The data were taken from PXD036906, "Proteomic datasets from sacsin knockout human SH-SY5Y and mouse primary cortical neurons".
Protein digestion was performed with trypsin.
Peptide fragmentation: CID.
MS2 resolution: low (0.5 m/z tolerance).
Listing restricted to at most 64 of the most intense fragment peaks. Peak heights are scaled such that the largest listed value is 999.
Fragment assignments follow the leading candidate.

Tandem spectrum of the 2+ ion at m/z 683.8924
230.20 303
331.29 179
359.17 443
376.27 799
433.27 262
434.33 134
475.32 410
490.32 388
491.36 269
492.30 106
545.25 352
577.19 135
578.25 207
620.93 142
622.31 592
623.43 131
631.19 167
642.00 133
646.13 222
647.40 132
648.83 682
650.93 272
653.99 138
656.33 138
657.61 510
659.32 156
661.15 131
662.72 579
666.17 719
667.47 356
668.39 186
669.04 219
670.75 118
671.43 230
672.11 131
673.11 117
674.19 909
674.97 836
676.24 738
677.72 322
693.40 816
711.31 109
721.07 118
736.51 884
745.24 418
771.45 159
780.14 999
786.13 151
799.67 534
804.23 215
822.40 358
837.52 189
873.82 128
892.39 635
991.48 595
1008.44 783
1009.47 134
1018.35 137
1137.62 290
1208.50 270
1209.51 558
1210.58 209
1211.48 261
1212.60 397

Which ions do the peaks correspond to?
y1 +K[TMT6plex] at 376.27, y2 +V at 475.32, y3 +F at 622.31, y4 +A at 693.40, y5 +E at 822.40, y6 +W at 1008.44, b1 +[TMT6plex]-E at 359.17, b2 +W at 545.25, b4 +EA at 745.24, b5 +F at 892.39, b6 +V at 991.48, b3-18 at 656.33, a1 at 331.29, y3 M+1 at 623.43, y6 M+1 at 1009.47

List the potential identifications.
[TMT6plex]-EWEAFVK[TMT6plex]
Match confidence: 99%

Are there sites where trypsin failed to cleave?
None.

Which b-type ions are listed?
b1, b2, b4, b5 and b6.

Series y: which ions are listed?
y1, y2, y3, y4, y5 and y6.